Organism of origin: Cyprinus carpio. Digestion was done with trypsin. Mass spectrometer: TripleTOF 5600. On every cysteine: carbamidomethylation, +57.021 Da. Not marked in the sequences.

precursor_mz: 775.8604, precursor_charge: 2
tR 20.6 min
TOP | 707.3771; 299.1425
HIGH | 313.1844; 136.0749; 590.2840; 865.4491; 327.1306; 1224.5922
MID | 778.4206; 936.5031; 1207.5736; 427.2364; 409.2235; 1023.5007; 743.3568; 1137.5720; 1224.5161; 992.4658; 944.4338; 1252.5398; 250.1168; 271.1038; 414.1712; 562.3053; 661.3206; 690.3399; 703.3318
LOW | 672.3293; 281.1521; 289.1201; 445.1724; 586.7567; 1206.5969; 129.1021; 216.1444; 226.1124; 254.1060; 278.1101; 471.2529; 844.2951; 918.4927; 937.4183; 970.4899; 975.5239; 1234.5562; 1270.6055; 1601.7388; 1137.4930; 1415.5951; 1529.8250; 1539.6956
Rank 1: YYSNSASAPSKNYV (confidence 99%)
Chemical formula: C69H99N17O24; Precursor error: +0.9 ppm; Bond coverage: 8 of 13; Observed mass: 1549.706 Da; Order not fixed by the main ion series: P9-N12, Y13-V14
Peak identities:
136.07,immonium Y
281.15,y2
299.14,a2
327.13,b2
414.17,b3
427.24,internal PSKN
690.34,y6-NH3
707.38,y6
778.42,y7
865.45,y8
918.49,y9-H2O
936.50,y9
1023.50,y10
1137.57,y11
1206.60,y12-H2O
1207.57,y12-NH3
1224.59,y12
1270.61,b12